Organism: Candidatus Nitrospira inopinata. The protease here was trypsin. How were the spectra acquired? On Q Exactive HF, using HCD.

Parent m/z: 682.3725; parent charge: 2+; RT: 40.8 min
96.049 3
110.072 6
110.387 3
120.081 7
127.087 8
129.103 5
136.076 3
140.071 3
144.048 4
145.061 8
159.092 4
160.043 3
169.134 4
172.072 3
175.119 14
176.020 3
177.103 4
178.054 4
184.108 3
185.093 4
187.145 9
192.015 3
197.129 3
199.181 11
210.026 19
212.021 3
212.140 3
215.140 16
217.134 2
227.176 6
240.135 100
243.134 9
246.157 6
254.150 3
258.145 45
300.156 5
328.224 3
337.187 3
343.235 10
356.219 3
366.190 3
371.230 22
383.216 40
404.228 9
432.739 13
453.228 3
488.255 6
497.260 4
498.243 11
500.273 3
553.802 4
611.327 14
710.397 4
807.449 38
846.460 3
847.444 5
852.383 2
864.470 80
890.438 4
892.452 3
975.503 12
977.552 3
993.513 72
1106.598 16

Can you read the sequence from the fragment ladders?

Precursor (2+) at m/z 682.3725: neutral mass 1362.730 Da.

With water plus a proton (19.018) as the starting point, the y ladder from the C-terminus reads:
y1 175.119: +156.101 = R
y2 246.157: +71.038 = A
y3 383.216: +137.059 = H
y4 498.243: +115.027 = D
y5 611.327: +113.084 = L/I
y6 710.397: +99.070 = V
y7 807.449: +97.052 = P
y8 864.470: +57.021 = G
y9 993.513: +129.043 = E
y10 1106.598: +113.085 = L/I
Difference between MH+ and the last y ion: 257.14 = a mass that would fit E + K, or R + T

b series from the N-terminal end, starting value H+ (1.007):
b? 145.061: +144.054 = a mass that would fit G + S
b? 258.145: +113.084 = L/I
b? 371.230: +113.085 = L/I
b? 500.273: +129.043 = E

Combined: [144.054]LLEGPVLDHAR. These steps give only the mass of each gap. L is written for L/I.

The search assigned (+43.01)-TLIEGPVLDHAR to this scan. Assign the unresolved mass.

144.054 = (+43.01)-T (calculated 144.053)
The peptide's calculated mass is 1362.726 Da.

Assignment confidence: fairly confident
Matched peaks:
110.072  Imm-H
145.061  b1
169.134  internal PV-CO
175.119  y1
197.129  internal PV
199.181  internal LI-CO
215.140  internal IE-CO
227.176  internal LI
240.135  b2-H2O
243.134  internal IE
246.157  y2
254.150  internal GPV
258.145  b2
300.156  internal IEG
343.235  a3
356.219  internal LIE
366.190  y3-NH3
371.230  b3
383.216  y3
404.228  y7++
432.739  y8++
488.255  y9-H2O++
497.260  y9++
498.243  y4
500.273  b4
553.802  y10++
611.327  y5
710.397  y6
807.449  y7
846.460  y8-H2O
847.444  y8-NH3
864.470  y8
975.503  y9-H2O
993.513  y9
1106.598  y10